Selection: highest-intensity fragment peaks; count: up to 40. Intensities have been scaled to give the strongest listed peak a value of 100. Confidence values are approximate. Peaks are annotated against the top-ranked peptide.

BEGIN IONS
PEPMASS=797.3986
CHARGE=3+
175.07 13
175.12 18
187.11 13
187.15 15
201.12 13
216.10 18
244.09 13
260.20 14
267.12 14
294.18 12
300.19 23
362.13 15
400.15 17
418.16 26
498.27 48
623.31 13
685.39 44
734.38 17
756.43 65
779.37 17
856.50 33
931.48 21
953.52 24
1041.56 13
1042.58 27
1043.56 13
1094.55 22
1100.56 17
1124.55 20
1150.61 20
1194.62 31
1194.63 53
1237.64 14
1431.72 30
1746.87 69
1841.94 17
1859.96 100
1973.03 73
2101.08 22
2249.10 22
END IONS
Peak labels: 1124.55 (y9+) | 1237.64 (y10+) | 1431.72 (y12+) | 1746.87 (y15+) | 1859.96 (y16+) | 1973.03 (y17+) | 2101.08 (y19+) | 1094.55 (y20++) | 418.16 (b5+) | 1841.94 (y16-H2O+) | 400.15 (b5-H2O+) | 175.07 (a2+) | 216.10 (int SGA)
Candidates, best first:
* DSSGAILSLDGHLNLENTDYKK: 90%
Mods: none
Formula: C102H164N28O38
Monoisotopic mass: 2389.1761 Da
Mass error: -0.9 ppm
Share of listed intensity explained: 41%
Backbone bonds with an ion: 8 of 21
Protein match: Bifunctional glutamate/proline--tRNA ligase (eprs1, A0A8M3ARK1)
Measured neutral mass: 2389.174 Da
Order taken from the database: D1-S2, G4-A5, S8-D10, G11-H12, N14-K22

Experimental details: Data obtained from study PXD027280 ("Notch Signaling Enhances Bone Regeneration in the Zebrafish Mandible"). This sample is of Danio rerio origin. Recorded for this sample: material: regenerating mandible tissue. Cleavage enzyme: trypsin. Acquired on Q Exactive HF. The software merged each recognised isotope cluster into one peak at charge 1.